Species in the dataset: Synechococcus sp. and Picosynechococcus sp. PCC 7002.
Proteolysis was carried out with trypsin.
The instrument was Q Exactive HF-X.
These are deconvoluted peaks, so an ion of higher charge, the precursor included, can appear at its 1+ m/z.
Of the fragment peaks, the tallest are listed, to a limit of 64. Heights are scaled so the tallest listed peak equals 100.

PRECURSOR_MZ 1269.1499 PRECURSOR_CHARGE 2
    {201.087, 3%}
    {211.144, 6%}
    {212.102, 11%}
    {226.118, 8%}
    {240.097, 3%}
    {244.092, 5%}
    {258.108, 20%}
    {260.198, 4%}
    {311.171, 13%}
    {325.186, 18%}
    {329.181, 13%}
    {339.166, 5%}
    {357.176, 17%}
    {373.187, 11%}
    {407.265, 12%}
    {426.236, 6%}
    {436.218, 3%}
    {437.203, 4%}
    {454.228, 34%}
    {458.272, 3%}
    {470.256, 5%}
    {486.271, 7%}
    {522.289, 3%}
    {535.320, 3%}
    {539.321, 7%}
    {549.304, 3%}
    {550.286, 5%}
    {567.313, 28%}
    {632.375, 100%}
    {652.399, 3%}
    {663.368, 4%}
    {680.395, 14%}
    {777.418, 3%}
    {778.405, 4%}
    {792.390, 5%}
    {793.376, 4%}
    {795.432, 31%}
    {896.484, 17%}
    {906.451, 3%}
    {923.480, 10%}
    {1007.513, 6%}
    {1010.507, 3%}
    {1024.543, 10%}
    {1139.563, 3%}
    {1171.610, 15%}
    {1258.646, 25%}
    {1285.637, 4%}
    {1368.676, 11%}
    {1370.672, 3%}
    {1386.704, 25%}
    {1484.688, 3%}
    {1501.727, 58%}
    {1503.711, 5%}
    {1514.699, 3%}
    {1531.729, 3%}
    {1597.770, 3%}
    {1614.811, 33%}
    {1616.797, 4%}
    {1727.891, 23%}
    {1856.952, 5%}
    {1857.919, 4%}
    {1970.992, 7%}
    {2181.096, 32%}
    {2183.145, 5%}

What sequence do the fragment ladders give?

For precursor m/z 1269.1499 and charge 2+: neutral mass 2536.285 Da.

Take water plus a proton (19.018) as the start and read the y series from the C-terminus:
y2 260.198: +241.180 = a gap, perhaps K + L/I
y3 407.265: +147.067 = F
y4 535.320: +128.055 = Q
y5 632.375: +97.055 = P
y6 795.432: +163.057 = Y
y7 896.484: +101.052 = T
y8 1024.543: +128.059 = Q
y9 1171.610: +147.067 = F
y10 1258.646: +87.036 = S
y11 1386.704: +128.058 = Q
y12 1501.727: +115.023 = D
y13 1614.811: +113.084 = L/I
y14 1727.891: +113.080 = L/I
y15 1856.952: +129.061 = E
y16 1970.992: +114.040 = N
Spacing between the final y ion and MH+: 566.30 = an unread stretch

The b series is read from the N-terminus and starts from a proton (1.007):
b2 201.087: +200.080 = a gap, perhaps A + E
b3 258.108: +57.021 = G
b4 357.176: +99.068 = V
b5 454.228: +97.052 = P
b6 567.313: +113.085 = L/I
b 923.480: +356.167 = an unread stretch

That gives [200.080 Da]GVPLNELLDQSFQTYPQF[241.180 Da]; these steps do not settle the rest. Each L may be isoleucine.

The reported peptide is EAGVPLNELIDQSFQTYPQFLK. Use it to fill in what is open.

Gap 200.080 -> EA (200.080)
Gap 241.180 -> LK (241.179)
Peptide mass: 2536.285 Da (calculated).

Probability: 99%
Ions assigned: 260.198 = y2, 407.265 = y3, 535.320 = y4, 632.375 = y5, 795.432 = y6, 896.484 = y7, 1024.543 = y8, 1171.610 = y9, 1258.646 = y10, 1386.704 = y11, 1501.727 = y12, 1614.811 = y13, 1727.891 = y14, 1856.952 = y15, 1970.992 = y16, 201.087 = b2, 258.108 = b3, 357.176 = b4, 454.228 = b5, 567.313 = b6, 923.480 = b9, 778.405 = y6-NH3, 1007.513 = y8-NH3, 1484.688 = y12-NH3, 1597.770 = y13-NH3, 240.097 = b3-H2O, 339.166 = b4-H2O, 436.218 = b5-H2O, 549.304 = b6-H2O, 792.390 = b8-H2O, 793.376 = b8-NH3, 906.451 = b9-NH3, 329.181 = a4, 426.236 = a5, 539.321 = a6, 211.144 = PL internal, 226.118 = PQ internal, 244.092 = NE internal, 325.186 = PLN internal, 373.187 = PQF internal, 486.271 = PQFL internal, 680.395 = PLNELI internal